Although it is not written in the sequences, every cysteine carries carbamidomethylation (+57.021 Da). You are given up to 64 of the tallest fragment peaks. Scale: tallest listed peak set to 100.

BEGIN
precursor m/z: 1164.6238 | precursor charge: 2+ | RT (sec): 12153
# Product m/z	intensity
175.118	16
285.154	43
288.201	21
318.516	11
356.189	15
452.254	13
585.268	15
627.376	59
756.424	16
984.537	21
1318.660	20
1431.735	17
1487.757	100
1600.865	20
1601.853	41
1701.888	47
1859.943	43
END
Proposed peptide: GNLALSATLGLDAFEVEPLELR - 0.90
Mods: none; Calculated monoisotopic mass: 2327.2373 Da; Error: -1.8 ppm; Cleavages seen: 10 of 21; Residues whose order the peaks leave open: G1-L3, S6-T8, G10-F14, E15-V16, P18-E20
Marked peaks: y1 = 175.12, b3 = 285.15, y2 = 288.20, b4 = 356.19, b5-NH3 = 452.25, y5 = 627.38, y6 = 756.42, y8 = 984.54, y13 = 1487.76, y14 = 1600.87, b17 = 1701.89, y17 = 1859.94

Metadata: Digest: trypsin. Measurements were performed with Q Exactive HF as the instrument.